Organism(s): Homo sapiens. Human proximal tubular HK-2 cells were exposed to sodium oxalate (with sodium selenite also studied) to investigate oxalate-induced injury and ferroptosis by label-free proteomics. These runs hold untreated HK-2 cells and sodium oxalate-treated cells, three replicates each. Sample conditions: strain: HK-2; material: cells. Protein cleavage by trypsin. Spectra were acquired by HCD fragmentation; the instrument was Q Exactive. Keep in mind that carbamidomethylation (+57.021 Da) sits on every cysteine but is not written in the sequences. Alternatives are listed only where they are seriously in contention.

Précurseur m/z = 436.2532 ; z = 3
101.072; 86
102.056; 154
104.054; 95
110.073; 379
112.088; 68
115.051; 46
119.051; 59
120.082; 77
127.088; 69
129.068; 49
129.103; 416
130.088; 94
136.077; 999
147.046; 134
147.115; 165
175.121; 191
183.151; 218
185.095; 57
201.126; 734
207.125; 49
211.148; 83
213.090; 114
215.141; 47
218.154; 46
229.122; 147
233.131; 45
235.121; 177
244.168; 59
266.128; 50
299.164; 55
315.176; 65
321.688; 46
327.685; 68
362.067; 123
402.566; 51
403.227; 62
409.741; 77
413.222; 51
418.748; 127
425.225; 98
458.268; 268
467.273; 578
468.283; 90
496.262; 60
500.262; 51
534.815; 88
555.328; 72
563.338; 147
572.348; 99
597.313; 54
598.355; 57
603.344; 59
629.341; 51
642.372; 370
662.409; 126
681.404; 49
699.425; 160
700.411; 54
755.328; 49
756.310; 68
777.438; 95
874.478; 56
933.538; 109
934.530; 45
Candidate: YPIPHTTRPPK (prob. 99%)
Modifications: none | Precursor error: +14.1 ppm | Bonds covered: 6 of 10 | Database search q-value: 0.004 | Specificity: one end was not made by the enzyme | Order not fixed by the main ion series: P2-I3, T6-P9
Assigned peaks: 136.077 [imm Y] | 467.273 [y8 2+] | 129.103 [y1-H2O] | 110.073 [imm H] | 458.268 [y8-H2O 2+] | 147.115 [y1] | 699.425 [y6] | 563.338 [y10-H2O 2+] | 418.748 [y7 2+] | 933.538 [y8] | 572.348 [y10 2+] | 130.088 [y1-NH3] | 409.741 [y7-H2O 2+] | 112.088 [imm R-NH3] | 244.168 [y2] | 233.131 [a2]